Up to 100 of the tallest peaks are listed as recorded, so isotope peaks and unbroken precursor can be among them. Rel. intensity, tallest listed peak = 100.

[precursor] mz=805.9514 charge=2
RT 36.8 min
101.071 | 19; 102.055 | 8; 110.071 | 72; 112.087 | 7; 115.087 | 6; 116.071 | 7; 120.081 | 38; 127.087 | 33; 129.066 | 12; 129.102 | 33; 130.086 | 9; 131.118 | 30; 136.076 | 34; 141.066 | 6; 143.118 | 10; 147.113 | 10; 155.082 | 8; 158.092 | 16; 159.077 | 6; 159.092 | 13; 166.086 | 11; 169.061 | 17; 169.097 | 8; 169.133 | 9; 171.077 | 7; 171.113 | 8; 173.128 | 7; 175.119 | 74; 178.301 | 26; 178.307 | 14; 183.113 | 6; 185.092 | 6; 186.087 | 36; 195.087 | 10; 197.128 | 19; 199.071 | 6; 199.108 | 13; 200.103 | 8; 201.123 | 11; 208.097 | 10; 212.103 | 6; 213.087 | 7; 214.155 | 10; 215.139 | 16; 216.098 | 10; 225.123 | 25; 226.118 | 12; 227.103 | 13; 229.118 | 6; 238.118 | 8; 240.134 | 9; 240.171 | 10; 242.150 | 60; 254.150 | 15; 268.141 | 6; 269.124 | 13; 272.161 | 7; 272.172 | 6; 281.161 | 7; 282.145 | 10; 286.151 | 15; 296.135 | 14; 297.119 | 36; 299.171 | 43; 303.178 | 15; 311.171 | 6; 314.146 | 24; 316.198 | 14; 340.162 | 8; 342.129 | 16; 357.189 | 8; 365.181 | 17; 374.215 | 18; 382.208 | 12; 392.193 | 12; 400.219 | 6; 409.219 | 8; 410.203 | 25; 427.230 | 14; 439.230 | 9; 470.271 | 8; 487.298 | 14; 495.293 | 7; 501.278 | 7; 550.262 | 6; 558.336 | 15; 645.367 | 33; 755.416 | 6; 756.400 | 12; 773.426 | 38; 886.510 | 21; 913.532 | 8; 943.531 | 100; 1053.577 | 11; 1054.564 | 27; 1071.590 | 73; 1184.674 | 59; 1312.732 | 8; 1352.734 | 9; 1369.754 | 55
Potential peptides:
  IQGQLQGLQSALAQR (prob. 99%)
Modifications: none
Calculated mass: 1609.8900 Da
Explained intensity: 56%
Bonds covered: 13 of 14
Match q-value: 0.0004
Protein: MICOS complex subunit MIC60 (O3P69_009460, A0AAW0SUN8)
Protein's organism: Scylla paramamosain
Precursor neutral mass: 1609.888 Da
What each peak is: imm(Q) at 101.07, imm(R-NH3) at 112.09, internal-SA-H2O at 141.07, internal-GL-CO at 143.12, y1-NH3+ at 158.09, internal-SA at 159.08, internal-GL at 171.11, y1+ at 175.12, internal-QG at 186.09, internal-AQ at 200.10, a2+ at 214.16, internal-QS at 216.10, b2-NH3+ at 225.12, b2+ at 242.15, internal-SAL-H2O at 254.15, internal-SAL at 272.16, b3-H2O+ at 281.16, b3-NH3+ at 282.15, y2-NH3+ at 286.15, b3+ at 299.17, y2+ at 303.18, internal-QGQ at 314.15, y3-NH3+ at 357.19, y3+ at 374.22, internal-LQSA at 400.22, b4-H2O+ at 409.22, b4-NH3+ at 410.20, b4+ at 427.23, y4-NH3+ at 470.27, y4+ at 487.30, y5+ at 558.34, y6+ at 645.37, y7-H2O+ at 755.42, y7-NH3+ at 756.40, y7+ at 773.43, y8+ at 886.51, y9+ at 943.53, b10+ at 1053.58, y10-NH3+ at 1054.56, y10+ at 1071.59, y11+ at 1184.67, y12+ at 1312.73, y13-NH3+ at 1352.73, y13+ at 1369.75

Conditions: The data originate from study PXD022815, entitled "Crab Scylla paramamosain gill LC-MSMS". Source organism: Scylla paramamosain. Protease used: trypsin. Setup: Orbitrap Fusion Lumos, HCD.